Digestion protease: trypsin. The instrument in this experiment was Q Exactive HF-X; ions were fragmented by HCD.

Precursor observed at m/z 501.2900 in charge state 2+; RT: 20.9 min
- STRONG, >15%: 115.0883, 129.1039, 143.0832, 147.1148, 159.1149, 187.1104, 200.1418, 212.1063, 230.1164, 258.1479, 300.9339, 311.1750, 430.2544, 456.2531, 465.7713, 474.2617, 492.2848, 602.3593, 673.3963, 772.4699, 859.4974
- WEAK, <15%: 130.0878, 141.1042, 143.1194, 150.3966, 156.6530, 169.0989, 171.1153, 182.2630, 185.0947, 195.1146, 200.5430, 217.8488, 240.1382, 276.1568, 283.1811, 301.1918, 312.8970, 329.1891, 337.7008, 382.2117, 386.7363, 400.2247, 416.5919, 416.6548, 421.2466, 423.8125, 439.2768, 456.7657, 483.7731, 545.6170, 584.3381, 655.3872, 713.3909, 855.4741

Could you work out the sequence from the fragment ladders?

The precursor m/z of 501.2900 at charge 2+ translates to a neutral mass of 1000.565 Da.

For the y series, read from the C-terminus and start from water plus a proton (19.018):
y1 147.1148: +128.0970 = K
y2 276.1568: +129.0420 = E
y4 474.2617: +198.1049 = a mass that would fit P + T
y5 602.3593: +128.0976 = K
y6 673.3963: +71.0370 = A
y7 772.4699: +99.0736 = V
y8 859.4974: +87.0275 = S
Gap from the last y ion to MH+: 142.08 = possibly A + A

Stepping through the b ions from the N-terminus, beginning from a proton (1.007):
b2 143.0832: +142.0759 = possibly A + A
b3 230.1164: +87.0332 = S
b4 329.1891: +99.0727 = V
b5 400.2247: +71.0356 = A
b(n) 855.4741: +455.2494 = a gap, not read here
From the last b ion up to MH+ less water: 128.09 = K

These singly charged ions give only part of the sequence: [142.0759 Da]SVAK[198.1049 Da]EK.

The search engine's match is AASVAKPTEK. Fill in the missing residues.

The gap of 142.0759 is AA, calculated 142.074.
The gap of 198.1049 is PT, calculated 198.100.
Its calculated mass is 1000.555 Da, and the precursor gives 1000.565.

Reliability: 0.99
Peak assignments: a2 = 115.0883, y1-H2O = 129.1039, y1-NH3 = 130.0878, b2 = 143.0832, internal-VA-CO = 143.1194, y1 = 147.1148, internal-SV-CO = 159.1149, internal-SV-H2O = 169.0989, internal-VA = 171.1153, internal-SV = 187.1104, internal-AK = 200.1418, b3-H2O = 212.1063, b3 = 230.1164, y2-H2O = 258.1479, y2 = 276.1568, a4 = 301.1918, b4-H2O = 311.1750, b4 = 329.1891, b5-H2O = 382.2117, y7 2+ = 386.7363, b5 = 400.2247, y8-H2O 2+ = 421.2466, y8 2+ = 430.2544, y4-H2O = 456.2531, y9-H2O 2+ = 456.7657, y9 2+ = 465.7713, y4 = 474.2617, prec-H2O 2+ = 492.2848, y5 = 602.3593, y6-H2O = 655.3872, y6 = 673.3963, y7 = 772.4699, b9 = 855.4741, y8 = 859.4974